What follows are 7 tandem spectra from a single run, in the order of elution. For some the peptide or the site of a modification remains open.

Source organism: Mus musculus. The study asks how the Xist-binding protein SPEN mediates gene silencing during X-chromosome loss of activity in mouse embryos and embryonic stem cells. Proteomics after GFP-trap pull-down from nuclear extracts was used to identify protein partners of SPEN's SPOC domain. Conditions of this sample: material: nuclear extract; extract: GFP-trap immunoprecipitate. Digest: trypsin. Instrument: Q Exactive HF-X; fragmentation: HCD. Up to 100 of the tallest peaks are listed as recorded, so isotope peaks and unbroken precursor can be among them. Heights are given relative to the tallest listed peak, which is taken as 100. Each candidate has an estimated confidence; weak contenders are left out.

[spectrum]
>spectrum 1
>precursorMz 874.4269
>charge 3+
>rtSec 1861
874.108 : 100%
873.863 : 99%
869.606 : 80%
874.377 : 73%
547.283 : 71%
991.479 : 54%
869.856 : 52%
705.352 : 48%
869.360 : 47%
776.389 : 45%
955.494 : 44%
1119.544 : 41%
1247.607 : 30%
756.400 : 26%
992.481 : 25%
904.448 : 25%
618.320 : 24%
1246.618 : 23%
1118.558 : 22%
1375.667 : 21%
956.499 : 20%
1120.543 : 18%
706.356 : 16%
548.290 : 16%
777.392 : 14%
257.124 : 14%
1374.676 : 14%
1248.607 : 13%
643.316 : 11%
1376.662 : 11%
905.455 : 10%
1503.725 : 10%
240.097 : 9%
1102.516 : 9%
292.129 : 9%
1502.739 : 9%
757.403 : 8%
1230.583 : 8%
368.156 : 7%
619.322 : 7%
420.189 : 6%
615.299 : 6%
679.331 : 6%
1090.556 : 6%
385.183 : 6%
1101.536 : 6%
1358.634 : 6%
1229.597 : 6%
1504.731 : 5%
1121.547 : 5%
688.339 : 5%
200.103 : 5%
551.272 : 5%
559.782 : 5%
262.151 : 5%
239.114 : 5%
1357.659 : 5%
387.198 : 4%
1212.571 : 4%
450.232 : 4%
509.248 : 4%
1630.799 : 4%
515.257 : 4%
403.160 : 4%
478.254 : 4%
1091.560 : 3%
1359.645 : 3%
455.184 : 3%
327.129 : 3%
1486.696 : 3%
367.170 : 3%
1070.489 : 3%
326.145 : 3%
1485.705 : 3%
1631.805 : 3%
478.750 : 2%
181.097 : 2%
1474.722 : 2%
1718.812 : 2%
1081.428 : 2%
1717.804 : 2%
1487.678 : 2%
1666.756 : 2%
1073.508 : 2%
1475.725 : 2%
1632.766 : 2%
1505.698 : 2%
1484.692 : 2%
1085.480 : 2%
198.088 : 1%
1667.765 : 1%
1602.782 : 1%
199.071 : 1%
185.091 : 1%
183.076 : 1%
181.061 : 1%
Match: ETRQQLAQYQQQQSQASAPSTSR
Confidence: very high
Formula: C106H173N37O41 | Protein match: Pre-mRNA-splicing regulator WTAP (Wtap, Q9ER69)
Assignments:
* 185.091 = PS internal
* 200.103 = AQ internal
* 257.124 = QQ internal
* 262.151 = y(2)
* 292.129 = QY internal
* 385.183 = QQQ internal
* 387.198 = b(3)
* 420.189 = QYQ internal
* 450.232 = y(4)
* 478.254 = b(8)++
* 515.257 = b(4)
* 547.283 = y(5)
* 548.290 = y(5) 13C
* 551.272 = b(9)-NH3++
* 559.782 = b(9)++
* 615.299 = b(10)-NH3++
* 618.320 = y(6)
* 619.322 = y(6) 13C
* 643.316 = b(5)
* 679.331 = b(11)-NH3++
* 705.352 = y(7)
* 706.356 = y(7) 13C
* 756.400 = b(6)
* 757.403 = b(6) 13C
* 776.389 = y(8)
* 777.392 = y(8) 13C
* 904.448 = y(9)
* 905.455 = y(9) 13C
* 955.494 = b(8)
* 956.499 = b(8) 13C
* 991.479 = y(10)
* 992.481 = y(10) 13C
* 1101.536 = b(9)-NH3
* 1102.516 = y(11)-NH3
* 1118.558 = b(9)
* 1119.544 = y(11)
* 1120.543 = y(11) 13C
* 1121.547 = y(11) 13C2
* 1229.597 = b(10)-NH3
* 1246.618 = b(10)
* 1247.607 = y(12)
* 1248.607 = y(12) 13C
* 1357.659 = b(11)-NH3
* 1358.634 = y(13)-NH3
* 1359.645 = y(13)-NH3 13C
* 1374.676 = b(11)
* 1375.667 = y(13)
* 1376.662 = y(13) 13C
* 1485.705 = b(12)-NH3
* 1486.696 = y(14)-NH3
* 1502.739 = b(12)
* 1503.725 = y(14)
* 1504.731 = y(14) 13C
* 1630.799 = b(13)
* 1631.805 = b(13) 13C

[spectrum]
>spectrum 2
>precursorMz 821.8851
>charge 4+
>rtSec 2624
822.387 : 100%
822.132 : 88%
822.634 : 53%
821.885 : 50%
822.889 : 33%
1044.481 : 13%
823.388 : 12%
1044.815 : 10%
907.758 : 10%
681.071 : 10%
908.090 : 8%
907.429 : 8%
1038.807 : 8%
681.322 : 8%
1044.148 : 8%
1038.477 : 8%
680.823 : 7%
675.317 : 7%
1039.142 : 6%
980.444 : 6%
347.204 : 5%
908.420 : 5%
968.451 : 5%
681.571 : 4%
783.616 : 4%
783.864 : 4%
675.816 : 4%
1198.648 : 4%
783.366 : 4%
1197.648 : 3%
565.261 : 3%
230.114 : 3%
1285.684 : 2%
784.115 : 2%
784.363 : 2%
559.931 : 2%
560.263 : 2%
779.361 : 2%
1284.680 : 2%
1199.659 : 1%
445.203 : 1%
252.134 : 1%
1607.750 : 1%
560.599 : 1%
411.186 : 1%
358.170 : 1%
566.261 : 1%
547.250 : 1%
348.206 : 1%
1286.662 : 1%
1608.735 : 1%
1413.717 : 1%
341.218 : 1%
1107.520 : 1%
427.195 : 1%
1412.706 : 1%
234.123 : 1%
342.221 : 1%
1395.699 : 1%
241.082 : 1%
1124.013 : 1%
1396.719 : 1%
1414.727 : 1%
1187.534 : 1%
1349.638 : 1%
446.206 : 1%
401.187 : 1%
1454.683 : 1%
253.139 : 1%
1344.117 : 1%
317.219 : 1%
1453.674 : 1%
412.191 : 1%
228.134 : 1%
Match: GPPPTDPYGRPPPYDRGDYGPPGREMDTAR
Confidence: low
Assignments:
* 234.123 = b(3)-H2O
* 252.134 = b(3)
* 253.139 = b(3) 13C
* 347.204 = y(3)
* 348.206 = y(3) 13C
* 411.186 = PPTD internal
* 412.191 = PPTD internal 13C
* 445.203 = y(4)-NH3
* 446.206 = y(4)-NH3 13C
* 547.250 = b(6)-H2O
* 559.931 = y(15)+++
* 560.263 = y(15)+++ 13C
* 560.599 = y(15)+++ 13C2
* 565.261 = b(6)
* 566.261 = b(6) 13C
* 675.317 = y(12)++
* 675.816 = y(12)++ 13C
* 783.366 = y(28)++++
* 783.616 = y(28)++++ 13C
* 783.864 = y(28)++++ 13C2
* 784.115 = y(28)++++ 13C3
* 821.885 = precursor++++
* 822.132 = precursor++++ 13C
* 822.387 = precursor++++ 13C2
* 822.634 = precursor++++ 13C3
* 907.429 = y(24)+++
* 907.758 = y(24)+++ 13C
* 908.090 = y(24)+++ 13C2
* 908.420 = y(24)+++ 13C3
* 968.451 = b(18)++
* 1044.148 = y(28)+++
* 1044.481 = y(28)+++ 13C
* 1044.815 = y(28)+++ 13C2
* 1124.013 = y(20)++
* 1349.638 = y(12)
* 1607.750 = b(15)

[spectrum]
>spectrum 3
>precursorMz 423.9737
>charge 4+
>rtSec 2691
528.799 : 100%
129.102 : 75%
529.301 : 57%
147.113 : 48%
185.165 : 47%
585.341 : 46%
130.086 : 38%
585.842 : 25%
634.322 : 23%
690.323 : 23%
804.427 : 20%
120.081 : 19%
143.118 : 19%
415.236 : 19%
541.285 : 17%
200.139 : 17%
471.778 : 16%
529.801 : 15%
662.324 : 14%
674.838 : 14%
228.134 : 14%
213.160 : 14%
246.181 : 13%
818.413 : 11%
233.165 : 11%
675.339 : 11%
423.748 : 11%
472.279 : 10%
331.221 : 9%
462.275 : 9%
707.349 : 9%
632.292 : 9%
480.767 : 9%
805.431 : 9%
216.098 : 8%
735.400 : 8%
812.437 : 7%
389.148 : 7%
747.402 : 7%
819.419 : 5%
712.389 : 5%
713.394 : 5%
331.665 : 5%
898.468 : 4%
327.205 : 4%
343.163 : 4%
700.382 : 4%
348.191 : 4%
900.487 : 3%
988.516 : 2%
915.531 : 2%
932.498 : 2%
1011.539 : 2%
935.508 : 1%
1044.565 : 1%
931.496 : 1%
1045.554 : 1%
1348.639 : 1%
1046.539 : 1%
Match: AGAEREFKGLGDCLVK
Confidence: high
Formula: C73H121N21O23S | Protein match: ADP/ATP translocase 2 (Slc25a5, P51881)
Assignments:
* 120.081 = Imm-F
* 129.102 = y(1)-H2O
* 130.086 = y(1)-NH3
* 147.113 = y(1)
* 228.134 = GLG internal
* 246.181 = y(2)
* 343.163 = GLGD internal
* 389.148 = LGDC internal
* 462.275 = y(4)
* 541.285 = y(15)+++
* 634.322 = y(6)
* 747.402 = y(7)
* 804.427 = y(8)
* 805.431 = y(8) 13C

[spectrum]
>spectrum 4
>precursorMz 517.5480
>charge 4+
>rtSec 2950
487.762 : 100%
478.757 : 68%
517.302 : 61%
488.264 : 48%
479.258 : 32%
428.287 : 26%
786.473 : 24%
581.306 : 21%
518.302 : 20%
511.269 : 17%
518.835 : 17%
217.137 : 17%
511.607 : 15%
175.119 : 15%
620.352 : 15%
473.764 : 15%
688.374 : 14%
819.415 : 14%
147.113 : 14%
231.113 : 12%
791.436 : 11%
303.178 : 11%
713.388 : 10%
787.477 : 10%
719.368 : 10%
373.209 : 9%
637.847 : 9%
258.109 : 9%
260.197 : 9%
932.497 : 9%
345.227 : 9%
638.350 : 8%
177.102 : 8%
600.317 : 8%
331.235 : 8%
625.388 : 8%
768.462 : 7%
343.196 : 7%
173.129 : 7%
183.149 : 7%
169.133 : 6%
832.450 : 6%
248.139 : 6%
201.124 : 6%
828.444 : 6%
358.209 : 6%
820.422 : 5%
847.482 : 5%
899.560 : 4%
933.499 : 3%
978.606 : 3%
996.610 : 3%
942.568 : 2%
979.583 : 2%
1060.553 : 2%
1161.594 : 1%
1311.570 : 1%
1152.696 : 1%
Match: RRSPAAFTSPPIGTVTPALK
Confidence: high
Formula: C93H155N27O26 | Protein match: Polymerase delta-interacting protein 3 (Poldip3, Q8BG81)
Assignments:
* 147.113 = y(1)
* 173.129 = TV-CO internal
* 201.124 = TV internal
* 260.197 = y(2)
* 331.235 = y(3)
* 428.287 = y(4)
* 478.757 = b(9)-H2O++
* 479.258 = b(9)-H2O++ 13C
* 487.762 = b(9)++
* 488.264 = b(9)++ 13C
* 768.462 = y(8)-H2O
* 786.473 = y(8)
* 787.477 = y(8) 13C
* 899.560 = y(9)
* 978.606 = y(10)-H2O
* 979.583 = y(10)-NH3
* 996.610 = y(10)
Probable second peptide in the scan: QFLTQLMQKEQR (3+), giving y(1) 175.119, y(2) 303.178, y(5) 688.374, y(6) 819.415, y(7) 932.497, y(8) 1060.553

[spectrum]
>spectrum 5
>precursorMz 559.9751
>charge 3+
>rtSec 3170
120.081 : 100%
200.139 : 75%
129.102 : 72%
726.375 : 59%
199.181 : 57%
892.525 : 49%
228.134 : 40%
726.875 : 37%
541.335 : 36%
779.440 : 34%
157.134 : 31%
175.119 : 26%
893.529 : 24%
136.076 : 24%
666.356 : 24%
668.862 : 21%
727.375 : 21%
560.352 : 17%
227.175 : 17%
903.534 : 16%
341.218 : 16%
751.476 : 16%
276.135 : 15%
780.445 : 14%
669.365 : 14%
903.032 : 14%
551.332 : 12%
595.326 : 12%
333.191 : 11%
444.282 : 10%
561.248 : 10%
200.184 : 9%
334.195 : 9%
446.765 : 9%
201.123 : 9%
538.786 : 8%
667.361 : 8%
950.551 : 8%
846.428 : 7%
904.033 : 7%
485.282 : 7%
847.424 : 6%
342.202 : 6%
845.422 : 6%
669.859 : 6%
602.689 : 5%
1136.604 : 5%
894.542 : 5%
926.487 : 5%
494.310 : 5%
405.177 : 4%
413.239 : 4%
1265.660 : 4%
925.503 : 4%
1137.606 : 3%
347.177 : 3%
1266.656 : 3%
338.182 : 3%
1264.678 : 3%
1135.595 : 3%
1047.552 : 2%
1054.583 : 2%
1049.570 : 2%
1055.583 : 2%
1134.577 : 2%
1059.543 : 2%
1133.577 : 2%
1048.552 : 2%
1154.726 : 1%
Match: LIDFLECGKTNLRR
Confidence: high
Formula: C73H124N22O21S | Protein match: Probable ATP-dependent RNA helicase DDX5 (Ddx5, Q61656)
Assignments:
* 120.081 = Imm-F
* 175.119 = y(1)
* 199.181 = a(2)
* 200.184 = a(2) 13C
* 227.175 = b(2)
* 342.202 = b(3)
* 485.282 = TNLR internal
* 538.786 = y(9)++
* 595.326 = y(10)++
* 668.862 = y(11)++
* 669.365 = y(11)++ 13C
* 726.375 = y(12)++
* 726.875 = y(12)++ 13C
* 727.375 = y(12)++ 13C2
* 1059.543 = y(9)-NH3
Probable second peptide in the scan: FQESTSEGKPPLEDVFKKPLPPTVK (5+), giving b(2) 276.135, b(3) 405.177, y(4) 444.282, y(5) 541.335, y(7) 751.476, y(10) 1154.726

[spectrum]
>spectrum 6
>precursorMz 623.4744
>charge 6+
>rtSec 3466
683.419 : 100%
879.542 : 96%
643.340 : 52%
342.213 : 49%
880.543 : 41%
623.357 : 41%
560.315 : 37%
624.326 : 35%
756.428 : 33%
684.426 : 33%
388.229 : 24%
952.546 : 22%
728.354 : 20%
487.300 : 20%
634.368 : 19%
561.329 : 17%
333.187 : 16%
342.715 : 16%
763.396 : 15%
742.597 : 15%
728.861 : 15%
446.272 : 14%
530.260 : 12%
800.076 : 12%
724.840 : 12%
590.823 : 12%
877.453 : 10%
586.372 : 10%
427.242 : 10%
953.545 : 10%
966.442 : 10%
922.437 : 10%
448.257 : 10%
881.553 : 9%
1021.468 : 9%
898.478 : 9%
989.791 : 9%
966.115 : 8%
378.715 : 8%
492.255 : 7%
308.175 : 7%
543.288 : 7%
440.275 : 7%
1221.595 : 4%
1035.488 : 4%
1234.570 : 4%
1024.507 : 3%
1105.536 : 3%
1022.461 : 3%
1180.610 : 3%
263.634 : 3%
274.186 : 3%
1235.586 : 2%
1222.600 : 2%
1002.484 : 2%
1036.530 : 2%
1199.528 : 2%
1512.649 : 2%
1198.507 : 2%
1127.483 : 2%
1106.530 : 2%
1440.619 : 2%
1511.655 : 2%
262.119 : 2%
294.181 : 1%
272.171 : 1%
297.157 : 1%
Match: REMLPGTLHGEPHPSEGPWGTPREDMAPLNLSAR
Confidence: low
Assignments:
* 333.187 = y(3)
* 446.272 = y(4)
* 543.288 = y(5)-NH3
* 560.315 = y(5)
* 728.354 = b(13)++
* 728.861 = b(13)++ 13C
* 898.478 = b(8)
* 1221.595 = b(11)
* 1222.600 = b(11) 13C

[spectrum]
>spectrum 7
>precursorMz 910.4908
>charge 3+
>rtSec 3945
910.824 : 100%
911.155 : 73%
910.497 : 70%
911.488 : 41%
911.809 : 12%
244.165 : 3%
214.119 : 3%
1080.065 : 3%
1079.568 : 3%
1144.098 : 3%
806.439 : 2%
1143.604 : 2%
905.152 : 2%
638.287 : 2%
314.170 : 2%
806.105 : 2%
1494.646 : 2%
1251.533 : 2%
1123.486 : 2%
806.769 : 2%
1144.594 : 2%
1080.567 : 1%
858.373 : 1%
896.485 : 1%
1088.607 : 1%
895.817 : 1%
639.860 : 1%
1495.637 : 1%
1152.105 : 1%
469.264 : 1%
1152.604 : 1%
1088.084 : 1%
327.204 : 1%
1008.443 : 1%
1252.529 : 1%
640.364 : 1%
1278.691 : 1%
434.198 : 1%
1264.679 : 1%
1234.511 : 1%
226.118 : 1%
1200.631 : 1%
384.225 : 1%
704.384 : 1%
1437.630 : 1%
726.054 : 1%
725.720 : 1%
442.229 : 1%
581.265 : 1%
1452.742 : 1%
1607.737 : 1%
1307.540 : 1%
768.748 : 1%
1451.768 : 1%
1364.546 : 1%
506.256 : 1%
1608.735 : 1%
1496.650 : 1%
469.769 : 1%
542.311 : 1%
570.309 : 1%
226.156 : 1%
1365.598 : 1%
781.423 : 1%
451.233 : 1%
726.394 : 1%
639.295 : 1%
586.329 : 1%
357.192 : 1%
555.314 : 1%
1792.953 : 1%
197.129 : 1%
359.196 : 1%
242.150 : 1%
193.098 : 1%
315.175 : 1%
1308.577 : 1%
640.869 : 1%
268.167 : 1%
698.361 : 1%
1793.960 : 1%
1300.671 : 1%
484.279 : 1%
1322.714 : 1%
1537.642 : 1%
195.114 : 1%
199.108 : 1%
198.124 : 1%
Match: LAEIGAPIQGSREELVERLQTYTR
Confidence: high
Formula: C118H197N35O39 | Protein match: Splicing factor 3B subunit 2 (Sf3b2, Q3UJB0)
Assignments:
* 226.118 = GAP internal
* 242.150 = IGA internal
* 314.170 = b(3)
* 315.175 = b(3) 13C
* 469.264 = y(7)++
* 469.769 = y(7)++ 13C
* 484.279 = b(5)
* 555.314 = b(6)
* 639.860 = y(10)++
* 640.364 = y(10)++ 13C
* 640.869 = y(10)++ 13C2
* 704.384 = y(11)++
* 781.423 = y(6)
* 806.105 = y(21)+++
* 806.439 = y(21)+++ 13C
* 806.769 = y(21)+++ 13C2
* 910.497 = precursor+++
* 910.824 = precursor+++ 13C
* 911.155 = precursor+++ 13C2
* 911.488 = precursor+++ 13C3
* 1079.568 = y(18)-NH3++
* 1080.065 = y(18)-NH3++ 13C
* 1080.567 = y(18)-NH3++ 13C2
* 1088.084 = y(18)++
* 1143.604 = y(20)-NH3++
* 1144.098 = y(20)-NH3++ 13C
* 1144.594 = y(20)-NH3++ 13C2
* 1152.105 = y(20)++
* 1152.604 = y(20)++ 13C
* 1264.679 = y(22)-NH3++
* 1278.691 = y(10)
* 1322.714 = b(13)
* 1451.768 = b(14)
* 1792.953 = b(17)
* 1793.960 = b(17) 13C